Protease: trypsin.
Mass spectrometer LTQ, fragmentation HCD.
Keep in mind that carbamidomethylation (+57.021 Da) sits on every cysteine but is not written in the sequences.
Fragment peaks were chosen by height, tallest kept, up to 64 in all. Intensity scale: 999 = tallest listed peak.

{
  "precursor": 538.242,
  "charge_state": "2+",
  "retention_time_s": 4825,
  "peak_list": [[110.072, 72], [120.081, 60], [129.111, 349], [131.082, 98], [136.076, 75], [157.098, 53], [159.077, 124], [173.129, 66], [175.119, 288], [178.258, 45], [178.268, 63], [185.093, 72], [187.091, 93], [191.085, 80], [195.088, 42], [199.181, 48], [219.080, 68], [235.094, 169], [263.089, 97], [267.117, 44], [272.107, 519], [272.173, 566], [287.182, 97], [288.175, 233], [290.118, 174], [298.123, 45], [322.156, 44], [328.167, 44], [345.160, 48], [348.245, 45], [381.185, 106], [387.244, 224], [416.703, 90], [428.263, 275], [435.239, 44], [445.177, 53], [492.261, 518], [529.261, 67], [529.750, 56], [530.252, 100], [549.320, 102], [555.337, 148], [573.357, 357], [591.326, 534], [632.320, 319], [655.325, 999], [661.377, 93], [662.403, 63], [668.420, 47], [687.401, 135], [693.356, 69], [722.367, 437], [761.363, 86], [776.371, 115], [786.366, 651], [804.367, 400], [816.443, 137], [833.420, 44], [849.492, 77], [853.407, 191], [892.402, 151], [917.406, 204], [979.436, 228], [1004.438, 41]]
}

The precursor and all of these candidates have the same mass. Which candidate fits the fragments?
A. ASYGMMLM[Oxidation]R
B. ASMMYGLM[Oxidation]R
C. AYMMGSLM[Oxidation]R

ASMMYGLM[Oxidation]R, candidate B. Number of matched b and y ions: 6 for A, 11 for B and 4 for C.

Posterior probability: 0.99
Interpreted peaks:
175.12 y1 +R
322.16 y2 +M[Oxidation]
435.24 y3 +L
492.26 y4 +G
655.33 y5 +Y
328.17 y5++
786.37 y6 +M
917.41 y7 +M
1004.44 y8 +S
159.08 b2 +AS
290.12 b3 +M
428.26 y4-CH4SO
591.33 y5-CH4SO
722.37 y6-CH4SO
853.41 y7-CH4SO
272.11 b3-H2O
131.08 a2
136.08 Y immonium